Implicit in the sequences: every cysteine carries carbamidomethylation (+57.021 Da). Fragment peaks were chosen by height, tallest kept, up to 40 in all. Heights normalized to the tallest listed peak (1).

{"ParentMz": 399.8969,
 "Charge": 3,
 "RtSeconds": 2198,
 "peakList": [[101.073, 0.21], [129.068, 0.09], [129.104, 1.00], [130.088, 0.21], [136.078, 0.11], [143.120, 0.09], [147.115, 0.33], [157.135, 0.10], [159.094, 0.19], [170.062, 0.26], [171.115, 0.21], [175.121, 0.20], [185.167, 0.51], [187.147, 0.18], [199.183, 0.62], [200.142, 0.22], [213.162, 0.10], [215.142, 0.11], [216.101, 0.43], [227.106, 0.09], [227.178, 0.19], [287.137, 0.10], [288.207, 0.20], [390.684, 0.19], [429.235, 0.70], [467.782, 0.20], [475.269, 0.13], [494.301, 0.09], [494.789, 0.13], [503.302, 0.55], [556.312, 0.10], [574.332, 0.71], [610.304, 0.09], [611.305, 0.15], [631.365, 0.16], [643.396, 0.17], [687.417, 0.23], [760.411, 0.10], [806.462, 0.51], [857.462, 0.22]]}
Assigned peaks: 147.115 y1 +K; 494.301 y4 +LYA; 631.365 y5 +H; 760.411 y6 +E; 857.462 y7 +P; 429.235 y7++; 213.162 b2 +VL; 129.104 y1-H2O; 130.088 y1-NH3; 200.142 y2-H2O; 185.167 a2; 136.078 imm(Y)
Leading candidate: VLGAPEHLYAK, 0.99
Molecular formula: C56H88N14O15
Theoretical neutral mass: 1196.6554 Da
Bonds covered: 6 of 10
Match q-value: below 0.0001
Taxon: Carnobacterium divergens
Order taken from the database: V1-L2, G3-A4, L8-A10

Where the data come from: For digestion, trypsin was used. Measured on Q Exactive HF-X (HCD).